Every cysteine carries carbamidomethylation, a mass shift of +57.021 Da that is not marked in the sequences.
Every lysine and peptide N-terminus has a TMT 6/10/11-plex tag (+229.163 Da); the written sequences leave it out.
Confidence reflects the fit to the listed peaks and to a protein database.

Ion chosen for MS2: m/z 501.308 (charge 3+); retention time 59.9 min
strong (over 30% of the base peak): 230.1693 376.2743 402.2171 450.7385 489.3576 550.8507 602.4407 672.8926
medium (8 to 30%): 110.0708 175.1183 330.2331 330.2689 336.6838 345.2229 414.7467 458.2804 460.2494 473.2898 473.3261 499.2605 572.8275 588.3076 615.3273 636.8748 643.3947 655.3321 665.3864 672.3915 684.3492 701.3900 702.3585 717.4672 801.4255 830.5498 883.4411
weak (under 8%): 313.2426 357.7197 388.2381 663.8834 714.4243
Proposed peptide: GDNRLDLLK
Posterior probability: 0.99
Elemental formula: C60[13C]8H118N16[15N]2O19
Calculated monoisotopic mass: 1500.9030 Da
Intensity explained: 61%
Backbone bonds with an ion: 6 of 8
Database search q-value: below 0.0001
Protein match: isoleucine--tRNA ligase (IARS1, A0ABI7X2A0)
Location: 1145-1153
Residues the ladder does not order: G1-D2, N3-R4
Fragment matches: [(230.1693, "intact tag"), (336.6838, "b4(2+)"), (376.2743, "y1"), (402.2171, "b2"), (450.7385, "b6(2+)"), (489.3576, "y2"), (499.2605, "int(DNRL)"), (550.8507, "y7(2+)"), (602.4407, "y3"), (655.3321, "b4-17"), (717.4672, "y4"), (830.5498, "y5"), (883.4411, "b6-17")]

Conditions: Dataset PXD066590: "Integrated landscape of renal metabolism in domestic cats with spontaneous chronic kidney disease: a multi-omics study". The origin of the sample is Felis catus. The sample: material: kidney cortex. The proteins underwent trypsin digestion. The instrument used was Orbitrap Fusion Lumos.